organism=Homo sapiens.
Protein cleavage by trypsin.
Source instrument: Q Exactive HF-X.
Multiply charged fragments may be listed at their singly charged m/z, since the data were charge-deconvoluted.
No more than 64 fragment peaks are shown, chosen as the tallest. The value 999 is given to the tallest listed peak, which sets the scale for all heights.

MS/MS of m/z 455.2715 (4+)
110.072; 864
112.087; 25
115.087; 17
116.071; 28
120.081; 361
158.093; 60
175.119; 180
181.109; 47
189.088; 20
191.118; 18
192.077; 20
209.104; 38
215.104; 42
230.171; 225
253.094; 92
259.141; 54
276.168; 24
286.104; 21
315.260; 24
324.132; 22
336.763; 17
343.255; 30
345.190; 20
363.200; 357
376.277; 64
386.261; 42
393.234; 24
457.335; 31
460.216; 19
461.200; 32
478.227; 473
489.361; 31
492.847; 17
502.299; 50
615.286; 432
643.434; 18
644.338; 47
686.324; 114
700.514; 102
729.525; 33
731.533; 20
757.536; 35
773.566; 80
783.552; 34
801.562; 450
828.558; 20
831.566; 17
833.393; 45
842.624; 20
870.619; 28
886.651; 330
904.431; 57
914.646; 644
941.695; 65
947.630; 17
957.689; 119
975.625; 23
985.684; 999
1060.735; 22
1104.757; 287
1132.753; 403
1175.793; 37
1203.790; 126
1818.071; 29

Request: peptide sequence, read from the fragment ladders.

The precursor at m/z 455.2715 with charge 4+ has a neutral mass of 1817.057 Da.

Beginning at water plus a proton (19.018), read the y ions from the C-terminus:
y1 175.119: +156.101 = R
y2 276.168: +101.049 = T
y3 363.200: +87.032 = S
y4 478.227: +115.027 = D
y5 615.286: +137.059 = H
y6 686.324: +71.038 = A
y7 833.393: +147.069 = F
y8 904.431: +71.038 = A
Last y -> MH+ (whole peptide): 913.63 = a gap, left open

b ions in order from the N-terminus, measured from a proton (1.007):
b1 343.255: +342.248 = L/I with the terminal +229.16
b2 700.514: +357.259 = K(+229.16)
b3 801.562: +101.048 = T
b4 914.646: +113.084 = L/I
b5 985.684: +71.038 = A
b6 1132.753: +147.069 = F
b7 1203.790: +71.037 = A

The peptide comes out as (tmt)-IK(tmt)TIAFAHDSTR, calculated mass 1817.057 Da. The steps do not tell L from I, so the letters chosen there are not shown by the ladders.

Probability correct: 99%
Fragment ions: b5 (985.684), immonium H (110.072), b4 (914.646), y4 (478.227), b3 (801.562), y5 (615.286), b6 (1132.753), immonium F (120.081), y3 (363.200), a4 (886.651), a6 (1104.757), cleaved tag (230.171), y1 (175.119), b7 (1203.790), a5 (957.689), y6 (686.324), b2 (700.514), internal HD (253.094), a3 (773.566), y1-NH3 (158.093), y8 (904.431), y2-NH3 (259.141), internal AH-CO (181.109), y7 (833.393), internal AH (209.104), a7 (1175.793), b3-H2O (783.552), y4-NH3 (461.200), b1 (343.255), precursor (1818.071), immonium R-NH3 (112.087), a1 (315.260), y2 (276.168), internal AHD (324.132), y3-H2O (345.190), internal ST (189.088), y4-H2O (460.216), internal K(tmt)TIA (643.434)